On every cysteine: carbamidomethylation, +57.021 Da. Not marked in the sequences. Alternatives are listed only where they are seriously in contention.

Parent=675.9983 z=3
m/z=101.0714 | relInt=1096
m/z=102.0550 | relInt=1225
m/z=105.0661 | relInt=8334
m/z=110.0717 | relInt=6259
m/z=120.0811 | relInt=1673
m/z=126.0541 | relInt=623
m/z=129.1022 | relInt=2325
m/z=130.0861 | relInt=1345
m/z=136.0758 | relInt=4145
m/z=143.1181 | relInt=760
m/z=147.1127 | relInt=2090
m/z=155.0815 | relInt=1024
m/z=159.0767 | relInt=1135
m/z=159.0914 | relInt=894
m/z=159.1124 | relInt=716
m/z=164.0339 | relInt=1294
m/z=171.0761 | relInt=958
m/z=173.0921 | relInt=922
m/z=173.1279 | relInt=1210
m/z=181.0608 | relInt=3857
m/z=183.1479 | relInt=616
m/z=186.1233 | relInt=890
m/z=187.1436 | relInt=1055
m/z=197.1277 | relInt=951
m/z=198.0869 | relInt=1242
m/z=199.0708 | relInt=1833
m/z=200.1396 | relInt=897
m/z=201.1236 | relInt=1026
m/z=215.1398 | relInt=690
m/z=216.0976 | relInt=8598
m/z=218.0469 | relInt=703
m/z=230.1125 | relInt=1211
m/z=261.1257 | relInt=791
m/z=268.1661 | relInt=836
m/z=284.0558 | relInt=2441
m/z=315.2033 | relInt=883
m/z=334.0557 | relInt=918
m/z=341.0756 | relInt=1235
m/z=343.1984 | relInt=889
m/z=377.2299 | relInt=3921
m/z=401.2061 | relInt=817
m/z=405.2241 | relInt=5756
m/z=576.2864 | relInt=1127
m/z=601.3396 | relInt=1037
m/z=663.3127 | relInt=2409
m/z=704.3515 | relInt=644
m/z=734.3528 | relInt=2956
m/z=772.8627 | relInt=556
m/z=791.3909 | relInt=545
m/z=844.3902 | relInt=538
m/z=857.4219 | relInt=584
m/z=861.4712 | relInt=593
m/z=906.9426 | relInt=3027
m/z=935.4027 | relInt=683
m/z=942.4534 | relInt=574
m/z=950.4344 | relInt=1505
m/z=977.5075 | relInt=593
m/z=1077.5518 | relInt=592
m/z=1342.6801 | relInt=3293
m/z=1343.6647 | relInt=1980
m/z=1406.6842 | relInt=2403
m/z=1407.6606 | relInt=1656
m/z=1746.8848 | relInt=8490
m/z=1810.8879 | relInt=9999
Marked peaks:
101.0714	imm Q
102.0550	imm E
110.0717	imm H
159.0914	imm W
198.0869	b2-H2O
199.0708	b2-NH3
216.0976	b2
268.1661	internal-PGL
405.2241	internal-PGLH
576.2864	y4
663.3127	y5
734.3528	y6
857.4219	y15++
950.4344	y8
1342.6801	y12-CH4SO
1406.6842	y12
1746.8848	y16-CH4SO
1810.8879	y16
Rank 1: SQPGLHPVLM(ox)SEASWNTR
ID confidence: 90%
Molecular formula: C87H136N26O28S; Theoretical neutral mass: 2024.9738 Da; Precursor mass error: -0.4 ppm; Explained intensity: 48%; Bond coverage: 7 of 17; Precursor neutral mass: 2024.973 Da; Order not fixed by the main ion series: S1-Q2, G4-H6, P7-M10, S11-E12, W15-R18

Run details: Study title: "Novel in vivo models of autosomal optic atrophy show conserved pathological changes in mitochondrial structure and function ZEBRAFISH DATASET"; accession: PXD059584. Biological source: Danio rerio. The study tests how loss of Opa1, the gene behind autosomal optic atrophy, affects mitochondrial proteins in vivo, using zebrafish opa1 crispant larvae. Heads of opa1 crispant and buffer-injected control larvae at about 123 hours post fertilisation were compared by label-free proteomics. 25 larval heads lysed in LYSE buffer with beads and sonication; iST kit (PreOmics) digestion; C18 nano-LC (Ultimate 3000 RSLCnano) on Q Exactive, HCD; MaxQuant label-free quantification. Conditions of this sample: material: larval heads. Protein cleavage by trypsin. Spectra from Q Exactive. The software merged each recognised isotope cluster into one peak at charge 1.